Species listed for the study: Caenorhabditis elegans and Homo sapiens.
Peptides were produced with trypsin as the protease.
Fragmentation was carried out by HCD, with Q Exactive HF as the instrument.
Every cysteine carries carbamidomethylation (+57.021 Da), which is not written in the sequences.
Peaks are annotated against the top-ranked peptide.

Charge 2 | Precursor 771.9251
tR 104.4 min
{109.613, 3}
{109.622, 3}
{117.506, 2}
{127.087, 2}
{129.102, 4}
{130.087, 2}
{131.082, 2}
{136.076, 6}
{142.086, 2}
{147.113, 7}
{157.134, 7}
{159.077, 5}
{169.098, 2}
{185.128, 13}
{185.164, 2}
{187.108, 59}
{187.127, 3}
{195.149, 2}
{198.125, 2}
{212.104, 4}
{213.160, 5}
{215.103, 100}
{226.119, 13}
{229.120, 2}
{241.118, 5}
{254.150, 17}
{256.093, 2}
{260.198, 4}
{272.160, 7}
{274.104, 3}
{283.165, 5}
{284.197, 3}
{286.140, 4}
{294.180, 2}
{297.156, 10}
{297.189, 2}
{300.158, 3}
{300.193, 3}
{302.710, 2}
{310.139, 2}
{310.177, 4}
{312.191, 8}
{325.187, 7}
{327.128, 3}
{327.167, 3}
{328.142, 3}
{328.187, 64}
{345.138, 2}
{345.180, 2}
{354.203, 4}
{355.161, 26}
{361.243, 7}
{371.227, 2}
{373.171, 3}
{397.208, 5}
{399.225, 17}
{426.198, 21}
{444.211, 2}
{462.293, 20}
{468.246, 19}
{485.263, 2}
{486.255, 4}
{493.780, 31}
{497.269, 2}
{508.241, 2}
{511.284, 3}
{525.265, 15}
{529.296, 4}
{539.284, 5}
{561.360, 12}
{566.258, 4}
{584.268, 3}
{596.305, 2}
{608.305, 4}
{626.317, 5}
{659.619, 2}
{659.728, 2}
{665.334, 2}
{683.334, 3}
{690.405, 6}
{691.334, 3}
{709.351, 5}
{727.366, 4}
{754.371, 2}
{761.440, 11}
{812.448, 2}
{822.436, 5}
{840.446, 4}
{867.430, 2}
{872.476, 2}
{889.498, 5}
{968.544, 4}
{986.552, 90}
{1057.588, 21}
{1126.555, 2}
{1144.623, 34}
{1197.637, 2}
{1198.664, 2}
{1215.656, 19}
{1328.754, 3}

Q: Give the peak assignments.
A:
m/z 215.103: b2
m/z 986.552: y9
m/z 328.187: b3
m/z 187.108: a2
m/z 1144.623: y11
m/z 493.780: y9++
m/z 426.198: int. PQAE
m/z 1057.588: y10
m/z 462.293: y4
m/z 1215.656: y12
m/z 468.246: b5-H2O
m/z 399.225: b4
m/z 254.150: int. LAS-H2O
m/z 525.265: int. PQAEV
m/z 185.128: int. LA
m/z 226.119: int. PQ
m/z 561.360: y5
m/z 761.440: y7
m/z 297.156: int. APQ
m/z 272.160: int. LAS
m/z 361.243: y3
m/z 157.134: int. LA-CO
m/z 147.113: y1
m/z 690.405: y6
m/z 626.317: int. PQAEVT
m/z 539.284: b6-H2O
m/z 889.498: y8
m/z 213.160: int. VL
m/z 159.077: int. AS
m/z 486.255: b5
m/z 529.296: y10++
m/z 129.102: y1-H2O
m/z 310.177: b3-H2O
m/z 260.198: y2
m/z 968.544: y9-H2O
m/z 300.193: a3
m/z 327.167: int. ASAP
m/z 300.158: int. AEV
m/z 1328.754: y13
m/z 284.197: int. VLA
m/z 485.263: y9-NH3++
m/z 130.087: y1-NH3
m/z 229.120: int. EV
m/z 1197.637: y12-H2O
m/z 198.125: int. PQ-CO
m/z 185.164: int. VL-CO
m/z 131.082: int. AS-CO
m/z 872.476: y8-NH3
m/z 169.098: int. AP
m/z 371.227: a4

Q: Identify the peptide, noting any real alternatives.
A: {"DVLASAPQAEVTTLK": "very high"}

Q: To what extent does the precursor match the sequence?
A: Using the theoretical m/z of 771.9223, one obtains an error of +3.6 ppm.